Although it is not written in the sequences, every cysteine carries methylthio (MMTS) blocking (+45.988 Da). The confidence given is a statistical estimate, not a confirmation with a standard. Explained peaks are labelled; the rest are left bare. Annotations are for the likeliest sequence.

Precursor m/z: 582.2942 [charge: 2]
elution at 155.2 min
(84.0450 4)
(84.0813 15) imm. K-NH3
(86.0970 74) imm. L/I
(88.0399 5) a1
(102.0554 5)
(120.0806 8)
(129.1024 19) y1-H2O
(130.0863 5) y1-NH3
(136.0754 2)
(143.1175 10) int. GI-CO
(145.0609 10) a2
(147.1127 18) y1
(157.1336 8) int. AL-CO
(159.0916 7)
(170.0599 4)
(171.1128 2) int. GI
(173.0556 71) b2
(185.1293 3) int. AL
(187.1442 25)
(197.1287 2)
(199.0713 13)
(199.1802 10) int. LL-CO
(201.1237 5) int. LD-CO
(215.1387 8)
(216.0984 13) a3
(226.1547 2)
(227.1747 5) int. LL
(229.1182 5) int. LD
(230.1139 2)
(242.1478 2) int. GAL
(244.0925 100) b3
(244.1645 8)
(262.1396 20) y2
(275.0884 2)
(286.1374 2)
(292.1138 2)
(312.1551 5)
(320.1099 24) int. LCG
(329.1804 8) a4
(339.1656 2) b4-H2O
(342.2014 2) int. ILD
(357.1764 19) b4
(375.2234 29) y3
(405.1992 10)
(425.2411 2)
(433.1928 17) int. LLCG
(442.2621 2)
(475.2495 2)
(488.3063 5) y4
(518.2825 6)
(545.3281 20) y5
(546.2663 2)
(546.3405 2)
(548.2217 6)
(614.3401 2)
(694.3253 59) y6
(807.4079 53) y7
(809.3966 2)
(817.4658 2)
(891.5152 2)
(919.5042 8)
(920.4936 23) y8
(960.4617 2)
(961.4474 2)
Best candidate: DGALLCGILDK (near certain, 99%)
Modified residues: only the fixed ones | Chemical formula: C49H86N12O16S2 | Calculated monoisotopic mass: 1162.5726 Da | Matched intensity: 81% | Bond coverage: 9 of 10 | Protein: DNA-directed RNA polymerase I subunit RPA190 (RPA190, P10964) | Precursor neutral mass: 1162.574 Da | Order not shown by the fragments: D1-G2

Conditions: This sample is of Saccharomyces cerevisiae origin. Conditions of this sample: material: whole cell lysate, affinity pulldown eluate; medium: YPD; time: mid-exponential phase. Digestion of the proteins employed trypsin. These spectra were measured on Q Exactive.